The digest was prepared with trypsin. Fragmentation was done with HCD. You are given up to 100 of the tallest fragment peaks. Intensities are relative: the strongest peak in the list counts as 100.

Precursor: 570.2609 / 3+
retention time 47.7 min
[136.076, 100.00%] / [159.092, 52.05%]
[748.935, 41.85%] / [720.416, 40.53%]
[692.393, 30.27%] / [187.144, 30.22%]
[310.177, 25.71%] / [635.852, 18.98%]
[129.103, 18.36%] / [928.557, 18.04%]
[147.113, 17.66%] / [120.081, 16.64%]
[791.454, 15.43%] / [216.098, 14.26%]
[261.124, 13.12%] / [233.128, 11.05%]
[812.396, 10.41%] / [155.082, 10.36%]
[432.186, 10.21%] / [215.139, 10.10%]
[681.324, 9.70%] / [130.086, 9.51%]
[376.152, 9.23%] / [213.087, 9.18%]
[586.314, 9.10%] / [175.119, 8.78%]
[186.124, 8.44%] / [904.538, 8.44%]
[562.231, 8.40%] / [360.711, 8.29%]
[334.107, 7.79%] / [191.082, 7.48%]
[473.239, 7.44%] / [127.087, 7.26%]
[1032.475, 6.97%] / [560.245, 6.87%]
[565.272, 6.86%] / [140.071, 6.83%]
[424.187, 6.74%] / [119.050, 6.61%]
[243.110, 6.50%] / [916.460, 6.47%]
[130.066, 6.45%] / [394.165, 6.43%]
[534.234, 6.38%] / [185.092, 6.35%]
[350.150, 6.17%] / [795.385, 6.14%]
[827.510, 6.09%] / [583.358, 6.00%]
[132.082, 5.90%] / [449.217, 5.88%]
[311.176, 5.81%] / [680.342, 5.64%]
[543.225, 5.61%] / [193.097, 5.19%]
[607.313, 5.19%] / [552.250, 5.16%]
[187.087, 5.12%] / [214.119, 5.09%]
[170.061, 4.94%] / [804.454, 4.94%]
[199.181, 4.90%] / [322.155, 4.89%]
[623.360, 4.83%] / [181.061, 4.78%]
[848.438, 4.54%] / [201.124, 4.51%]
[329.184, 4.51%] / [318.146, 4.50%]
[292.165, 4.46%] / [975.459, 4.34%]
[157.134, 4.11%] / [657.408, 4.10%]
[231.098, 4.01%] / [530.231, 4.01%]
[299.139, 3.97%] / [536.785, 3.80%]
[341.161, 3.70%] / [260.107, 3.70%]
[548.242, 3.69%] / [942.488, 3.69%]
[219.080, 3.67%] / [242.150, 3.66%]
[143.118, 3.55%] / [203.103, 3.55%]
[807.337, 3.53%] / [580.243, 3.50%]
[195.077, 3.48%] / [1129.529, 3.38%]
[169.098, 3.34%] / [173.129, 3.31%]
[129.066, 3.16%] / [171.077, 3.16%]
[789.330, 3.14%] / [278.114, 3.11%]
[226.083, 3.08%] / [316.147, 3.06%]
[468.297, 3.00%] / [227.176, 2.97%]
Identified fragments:
  147.113 y1
  310.177 y2
  473.239 y3
  812.396 y6
  975.459 y7
  1032.475 y8
  1129.529 y9
  565.272 y9(2+)
  231.098 b2
  394.165 b3
  580.243 b4
  129.103 y1-18
  130.086 y1-17
  292.165 y2-18
  681.324 y5-17
  213.087 b2-18
  376.152 b3-18
  562.231 b4-18
  203.103 a2
  552.250 a4
  318.146 int PGY
  341.161 int WPG
  424.187 int PYY
  432.186 int PGYN
  560.245 int PGYNQ
  136.076 imm. Y
  159.092 imm. W
Best candidate: ETYWPGYNQPYYK
Chance of being right: 99%
Modifications: none
Share of listed intensity explained: 38%
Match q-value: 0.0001
Precursor neutral mass: 1707.761 Da